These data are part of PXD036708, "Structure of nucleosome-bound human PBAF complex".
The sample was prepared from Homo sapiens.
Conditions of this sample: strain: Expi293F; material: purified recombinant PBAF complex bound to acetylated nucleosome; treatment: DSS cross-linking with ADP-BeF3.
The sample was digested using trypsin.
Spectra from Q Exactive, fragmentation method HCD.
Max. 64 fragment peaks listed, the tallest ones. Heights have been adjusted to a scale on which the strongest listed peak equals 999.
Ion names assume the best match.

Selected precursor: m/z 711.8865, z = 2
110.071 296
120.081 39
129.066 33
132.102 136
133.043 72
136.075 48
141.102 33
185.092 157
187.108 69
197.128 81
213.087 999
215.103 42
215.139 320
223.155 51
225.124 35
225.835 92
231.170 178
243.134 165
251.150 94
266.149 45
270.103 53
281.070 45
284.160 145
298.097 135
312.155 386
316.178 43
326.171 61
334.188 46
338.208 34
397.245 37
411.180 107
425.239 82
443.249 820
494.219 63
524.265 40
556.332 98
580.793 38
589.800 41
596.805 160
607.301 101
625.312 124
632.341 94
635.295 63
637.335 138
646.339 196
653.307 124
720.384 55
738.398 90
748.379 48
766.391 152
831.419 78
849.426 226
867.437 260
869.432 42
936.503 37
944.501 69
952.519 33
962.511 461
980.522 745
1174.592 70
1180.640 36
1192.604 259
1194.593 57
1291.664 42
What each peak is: 132.102 (y1 +L); 231.170 (y2 +V); 443.249 (y4 +PD); 556.332 (y5 +L); 1180.640 (y10); 243.134 (b2 +EI); 653.307 (b5 +IC(+57.02)H); 766.391 (b6 +L); 867.437 (b7 +T); 980.522 (b8 +L); 1192.604 (b10 +PD); 596.805 (b10²⁺); 1291.664 (b11 +V); 646.339 (b11²⁺); 425.239 (y4-H2O); 225.124 (b2-H2O); 338.208 (b3-H2O); 635.295 (b5-H2O); 748.379 (b6-H2O); 849.426 (b7-H2O); 962.511 (b8-H2O); 1174.592 (b10-H2O); 637.335 (b11-H2O²⁺); 215.139 (a2); 625.312 (a5); 738.398 (a6); 185.092 (PD-CO internal); 187.108 (DV-CO internal); 213.087 (PD internal); 215.103 (DV internal); 223.155 (HL-CO internal); 251.150 (HL internal); 270.103 (C(+57.02)H-CO internal); 298.097 (C(+57.02)H internal); 312.155 (PDV internal); 326.171 (LPD internal); 411.180 (IC(+57.02)H internal); 524.265 (IIC(+57.02)H internal); 110.071 (immonium H); 133.043 (immonium C(cam))
Top candidate: EIIC(+57.02)HLTLPDVL
Estimated probability: 0.99
Mods: carbamidomethylation on C4
Calculated monoisotopic mass: 1421.7588 Da
Mass error: -0.3 ppm
Bond coverage: 7 of 11
Source protein: AT-rich interactive domain-containing protein 2 (ARID2, Q68CP9)
Protein's organism: Homo sapiens
Stretches of unproven order: E1-I2, I3-H5, P9-D10